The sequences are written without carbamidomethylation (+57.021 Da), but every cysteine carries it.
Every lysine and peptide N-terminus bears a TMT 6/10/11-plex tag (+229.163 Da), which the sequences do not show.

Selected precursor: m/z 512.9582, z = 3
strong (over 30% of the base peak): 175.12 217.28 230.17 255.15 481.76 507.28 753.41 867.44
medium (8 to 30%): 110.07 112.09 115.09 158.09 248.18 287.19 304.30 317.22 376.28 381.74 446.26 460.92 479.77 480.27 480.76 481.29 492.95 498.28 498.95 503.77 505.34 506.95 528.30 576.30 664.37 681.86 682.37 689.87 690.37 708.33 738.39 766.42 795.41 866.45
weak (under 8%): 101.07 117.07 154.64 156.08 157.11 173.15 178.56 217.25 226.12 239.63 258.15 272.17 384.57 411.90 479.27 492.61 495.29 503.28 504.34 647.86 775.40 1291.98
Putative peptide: RMEEETKR (good)
Mods: only the fixed ones
Calculated mass: 1535.8496 Da
Precursor mass error: +2.1 ppm
Explained intensity: 29%
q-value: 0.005
Protein's organism: Rattus norvegicus
Residues whose order the peaks leave open: M2-E3, T6-K7
Annotation: 112.09 (immonium R-NH3), 157.11 (y1-H2O), 158.09 (y1-NH3), 175.12 (y1), 230.17 (cleaved tag), 317.22 (y3(2+)), 381.74 (y4(2+)), 446.26 (y5(2+)), 506.95 (precursor-H2O(3+)), 507.28 (precursor-NH3(3+)), 576.30 (y7(2+)), 775.40 (b4)

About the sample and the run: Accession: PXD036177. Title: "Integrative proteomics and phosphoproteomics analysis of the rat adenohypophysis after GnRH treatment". The sample material stems from Rattus norvegicus. Sample conditions: material: adenohypophysis; multiplexed conditions: negative control and GnRH (gonadorelin) treated. Digest: trypsin. Recorded with HCD fragmentation (instrument: Q Exactive HF).